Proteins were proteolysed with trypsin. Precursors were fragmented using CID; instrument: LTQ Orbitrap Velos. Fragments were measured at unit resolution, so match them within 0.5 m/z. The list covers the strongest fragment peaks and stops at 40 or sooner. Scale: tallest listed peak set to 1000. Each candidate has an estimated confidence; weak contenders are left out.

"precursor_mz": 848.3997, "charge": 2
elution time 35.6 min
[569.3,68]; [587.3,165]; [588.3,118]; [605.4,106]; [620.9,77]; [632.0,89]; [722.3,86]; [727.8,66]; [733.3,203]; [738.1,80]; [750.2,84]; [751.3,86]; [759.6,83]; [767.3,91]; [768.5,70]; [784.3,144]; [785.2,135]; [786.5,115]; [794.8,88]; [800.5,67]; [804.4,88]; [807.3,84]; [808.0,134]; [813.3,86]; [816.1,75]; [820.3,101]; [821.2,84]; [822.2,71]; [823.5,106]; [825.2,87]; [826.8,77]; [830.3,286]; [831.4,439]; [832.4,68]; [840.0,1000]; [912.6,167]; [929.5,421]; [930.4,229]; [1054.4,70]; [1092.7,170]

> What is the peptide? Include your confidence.
QITNM[+15.9949]YPVQQNESK, 99%

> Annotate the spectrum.
587.3: b5-NH3 or y5-H2O; 605.4: y5; 727.8: y12 2+; 733.3: y6; 750.2: b6-NH3; 767.3: b6; 929.5: y8; 930.4: y8 isotope; 1092.7: y9

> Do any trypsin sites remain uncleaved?
Missed sites: 0.

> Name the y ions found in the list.
y5, y6, y8, y9 and y12.

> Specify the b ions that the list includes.
b6.

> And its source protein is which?
Shugoshin 2 (SGO2, Q562F6), residues 694 to 707.